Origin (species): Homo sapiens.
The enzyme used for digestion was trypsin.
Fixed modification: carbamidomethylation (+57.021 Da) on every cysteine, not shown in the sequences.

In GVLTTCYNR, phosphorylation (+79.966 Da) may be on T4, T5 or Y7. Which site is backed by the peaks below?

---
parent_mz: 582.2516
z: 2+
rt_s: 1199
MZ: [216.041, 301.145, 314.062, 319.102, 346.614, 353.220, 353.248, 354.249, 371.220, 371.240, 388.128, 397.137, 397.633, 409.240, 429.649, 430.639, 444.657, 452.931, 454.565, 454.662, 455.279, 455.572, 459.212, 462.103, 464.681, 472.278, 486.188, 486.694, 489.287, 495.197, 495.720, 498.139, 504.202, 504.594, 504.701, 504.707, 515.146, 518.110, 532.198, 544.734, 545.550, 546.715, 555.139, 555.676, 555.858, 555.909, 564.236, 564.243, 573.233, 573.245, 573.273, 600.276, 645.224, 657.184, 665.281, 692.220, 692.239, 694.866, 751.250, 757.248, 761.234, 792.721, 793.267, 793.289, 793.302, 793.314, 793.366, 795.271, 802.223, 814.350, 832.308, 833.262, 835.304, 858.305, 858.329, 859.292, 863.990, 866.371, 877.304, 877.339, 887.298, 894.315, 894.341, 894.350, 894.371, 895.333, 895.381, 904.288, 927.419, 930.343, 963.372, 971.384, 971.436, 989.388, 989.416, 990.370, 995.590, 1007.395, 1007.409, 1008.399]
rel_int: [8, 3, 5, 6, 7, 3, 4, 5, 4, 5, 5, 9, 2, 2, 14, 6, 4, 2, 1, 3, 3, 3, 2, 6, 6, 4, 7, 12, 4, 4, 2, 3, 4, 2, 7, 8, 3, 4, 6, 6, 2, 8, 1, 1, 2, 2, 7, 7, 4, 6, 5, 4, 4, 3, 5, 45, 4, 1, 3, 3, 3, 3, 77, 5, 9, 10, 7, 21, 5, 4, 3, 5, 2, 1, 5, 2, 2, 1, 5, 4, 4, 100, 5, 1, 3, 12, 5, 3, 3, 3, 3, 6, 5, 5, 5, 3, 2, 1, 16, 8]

GVLTTCY(ph)NR, with Y7 as the site. Evidence: y4^2+ at 346.614, b5 at 472.278 and y4 at 692.220. Fits Y7. Does not fit T5. Localization to Y7 is in line with y5^2+ at 397.137, y4 at 692.220 and y5 at 793.267; localization to T4 is not.

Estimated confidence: very strong
Fragment assignments: 894.32 [y6] | 793.27 [y5] | 692.22 [y4] | 397.14 [y5^2+] | 216.04 [immonium Y(ph)] | 346.61 [y4^2+] | 544.73 [y8-18^2+] | 573.25 [precursor-18^2+] | 388.13 [y5-18^2+] | 989.39 [b8] | 495.20 [y7-18^2+] | 472.28 [b5] | 518.11 [internal-CY(ph)N] | 504.20 [y7^2+] | 353.22 [b4-18] | 990.37 [y7-17] | 1007.40 [y7]